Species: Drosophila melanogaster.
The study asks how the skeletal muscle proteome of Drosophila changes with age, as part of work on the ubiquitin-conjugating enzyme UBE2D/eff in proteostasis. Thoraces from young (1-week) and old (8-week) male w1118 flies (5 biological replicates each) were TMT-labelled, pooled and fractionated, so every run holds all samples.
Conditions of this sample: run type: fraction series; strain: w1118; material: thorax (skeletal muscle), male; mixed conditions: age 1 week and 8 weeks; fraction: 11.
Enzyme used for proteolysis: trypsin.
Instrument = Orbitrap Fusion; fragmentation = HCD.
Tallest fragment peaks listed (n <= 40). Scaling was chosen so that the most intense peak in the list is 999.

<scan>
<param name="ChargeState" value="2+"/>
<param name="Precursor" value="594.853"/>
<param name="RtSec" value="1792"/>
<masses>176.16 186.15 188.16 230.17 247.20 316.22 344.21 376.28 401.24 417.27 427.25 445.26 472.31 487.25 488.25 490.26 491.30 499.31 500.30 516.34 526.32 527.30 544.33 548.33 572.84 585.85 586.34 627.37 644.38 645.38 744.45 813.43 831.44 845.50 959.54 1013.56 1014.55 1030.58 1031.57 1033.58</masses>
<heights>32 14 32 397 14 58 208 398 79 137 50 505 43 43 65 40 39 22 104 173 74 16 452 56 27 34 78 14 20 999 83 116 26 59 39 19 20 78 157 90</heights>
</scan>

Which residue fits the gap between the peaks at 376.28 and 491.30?
The gap is 115.02, which matches aspartate (D), residue mass 115.03.

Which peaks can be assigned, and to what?
230.17 is intact tag, 316.22 is a1, 344.21 is b1, 376.28 is y1, 417.27 is a2, 427.25 is b2-H2O, 445.26 is b2, 491.30 is y2, 516.34 is a3, 526.32 is b3-H2O, 527.30 is b3-NH3, 544.33 is b3, 548.33 is y3, 585.85 is parent-H2O++, 586.34 is parent-NH3++, 627.37 is y4-H2O, 645.38 is y4, 744.45 is y5, 813.43 is b6, 845.50 is y6

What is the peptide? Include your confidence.
(+229.16)-NTVPGDK(+229.16) [firm]

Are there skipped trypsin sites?
None were missed.

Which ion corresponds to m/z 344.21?
The peak at m/z 344.21 is b1: the first residue (N), charge 1+.

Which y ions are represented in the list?
y1, y2, y3, y4, y5 and y6.

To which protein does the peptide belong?
Serine hydroxymethyltransferase (Shmt, Q9W457), residues 441 to 447 (not unique: other genes encoding it, 1).